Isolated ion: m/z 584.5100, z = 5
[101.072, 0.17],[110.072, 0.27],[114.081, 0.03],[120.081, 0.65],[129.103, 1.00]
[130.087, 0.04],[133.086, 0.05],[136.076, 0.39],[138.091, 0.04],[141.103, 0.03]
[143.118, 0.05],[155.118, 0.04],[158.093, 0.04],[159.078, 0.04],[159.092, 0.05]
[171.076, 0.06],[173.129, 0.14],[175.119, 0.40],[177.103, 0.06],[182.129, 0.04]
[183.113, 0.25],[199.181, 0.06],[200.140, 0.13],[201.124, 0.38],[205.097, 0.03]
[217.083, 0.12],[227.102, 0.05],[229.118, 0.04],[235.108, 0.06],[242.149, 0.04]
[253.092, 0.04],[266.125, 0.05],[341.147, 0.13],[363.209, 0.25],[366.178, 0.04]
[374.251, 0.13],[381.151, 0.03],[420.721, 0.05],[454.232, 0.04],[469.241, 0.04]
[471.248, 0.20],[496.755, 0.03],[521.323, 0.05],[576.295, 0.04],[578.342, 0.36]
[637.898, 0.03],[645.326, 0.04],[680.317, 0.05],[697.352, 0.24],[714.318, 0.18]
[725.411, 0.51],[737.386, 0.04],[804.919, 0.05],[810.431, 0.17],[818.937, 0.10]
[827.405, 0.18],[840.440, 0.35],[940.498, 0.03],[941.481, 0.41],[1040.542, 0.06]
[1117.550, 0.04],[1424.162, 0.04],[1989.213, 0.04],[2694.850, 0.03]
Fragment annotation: 175.119 y1 +R | 374.251 y3 +AK | 521.323 y4 +F | 578.342 y5 +G | 725.411 y6 +F | 363.209 y6^2+ | 840.440 y7 +D | 420.721 y7^2+ | 941.481 y8 +T | 471.248 y8^2+ | 1040.542 y9 +V | 229.118 b2 +DL | 697.352 b6 | 810.431 b7 +L | 737.386 b13^2+ | 158.093 y1-NH3 | 576.295 y10-NH3^2+ | 680.317 b6-NH3 | 201.124 a2 | 177.103 internal FG-CO | 200.140 internal AK | 205.097 internal FG | 217.083 internal TD | 227.102 internal PE | 242.149 internal IQ | 253.092 internal DH | 266.125 internal HQ | 341.147 internal PEN | 366.178 internal IDH | 381.151 internal DHQ | 454.232 internal PENL | 469.241 internal KPEN | 101.072 imm Q | 110.072 imm H | 120.081 imm F | 136.076 imm Y
Candidate: DLKPENLLIDHQGYIQVTDFGFAKR as its M+1 isotope, probability 0.90
Modified residues: none
Elemental formula: C133H205N35O39
Monoisotopic mass: 2916.5134 Da
Share of listed intensity explained: 68%
Backbone bonds with an ion: 12 of 24
Protein match: cAMP-dependent protein kinase catalytic subunit beta (PRKACB, P22694)
Position in protein: 167-191
Organism: Homo sapiens
Stretches of unproven order: D1-L2, K3-N6, L8-G13, Y14-Q16, A23-K24

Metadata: Biological source: Homo sapiens. Experimental condition: material: peripheral blood mononuclear cells; treatment: inflammatory stimulation; extract: cytoplasmic protein fraction; method: Q Exactive, shotgun LC-MS/MS. Peptides were produced with trypsin as the protease. Fragmentation = HCD.